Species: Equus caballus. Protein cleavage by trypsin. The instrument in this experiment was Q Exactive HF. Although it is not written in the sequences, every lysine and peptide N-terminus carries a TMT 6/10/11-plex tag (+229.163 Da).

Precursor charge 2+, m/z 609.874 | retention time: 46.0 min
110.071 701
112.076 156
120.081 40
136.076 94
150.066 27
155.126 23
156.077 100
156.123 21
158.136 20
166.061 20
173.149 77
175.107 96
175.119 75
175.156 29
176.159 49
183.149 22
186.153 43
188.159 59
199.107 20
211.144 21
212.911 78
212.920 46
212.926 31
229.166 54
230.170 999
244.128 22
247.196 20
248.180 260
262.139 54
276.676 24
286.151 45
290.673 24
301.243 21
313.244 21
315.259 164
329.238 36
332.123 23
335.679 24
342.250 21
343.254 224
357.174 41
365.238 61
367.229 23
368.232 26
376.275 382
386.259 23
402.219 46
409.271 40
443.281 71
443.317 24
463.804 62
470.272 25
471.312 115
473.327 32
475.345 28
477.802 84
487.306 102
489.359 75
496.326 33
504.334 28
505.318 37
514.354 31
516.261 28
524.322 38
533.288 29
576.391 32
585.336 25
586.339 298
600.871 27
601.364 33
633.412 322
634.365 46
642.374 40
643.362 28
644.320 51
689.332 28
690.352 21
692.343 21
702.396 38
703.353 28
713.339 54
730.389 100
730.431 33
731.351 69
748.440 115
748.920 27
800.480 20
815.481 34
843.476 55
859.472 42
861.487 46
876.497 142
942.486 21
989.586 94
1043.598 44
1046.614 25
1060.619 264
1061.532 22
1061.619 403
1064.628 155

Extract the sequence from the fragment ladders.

With m/z 609.874 and charge 2+, the precursor has a neutral mass of 1217.733 Da.

y-ion series, C-terminus onward, starting at 19.018 (water plus a proton):
y1 376.275: +357.257 = K(+229.16)
y2 489.359: +113.084 = L/I
y3 576.391: +87.032 = S
y4 633.412: +57.021 = G
y5 748.440: +115.028 = D
y6 876.497: +128.057 = Q
How far from the last y ion to MH+? 342.24 = L/I with the terminal +229.16

b-ion series, N-terminus onward, starting at 1.007 (a proton):
b1 343.254: +342.247 = L/I with the terminal +229.16
b2 471.312: +128.058 = Q
b3 586.339: +115.027 = D
b4 643.362: +57.023 = G
b5 730.389: +87.027 = S
b6 843.476: +113.087 = L/I
Gap between the last b ion and the whole peptide (MH+, less water): 357.25 = K(+229.16)

The assignment is LQDGSIK, and calculation gives its mass as 1217.739 Da. The steps do not tell L from I, so the letters chosen there are not shown by the ladders.

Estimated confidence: almost certain, 98%
Peak labels: 230.170 [cleaved tag], 315.259 [a1], 343.254 [b1], 376.275 [y1], 443.317 [a2], 471.312 [b2], 489.359 [y2], 576.391 [y3], 586.339 [b3], 600.871 [precursor-H2O++], 601.364 [precursor-NH3++], 633.412 [y4], 643.362 [b4], 702.396 [a5], 730.389 [b5], 730.431 [y5-H2O], 748.440 [y5], 815.481 [a6], 843.476 [b6], 859.472 [y6-NH3], 876.497 [y6]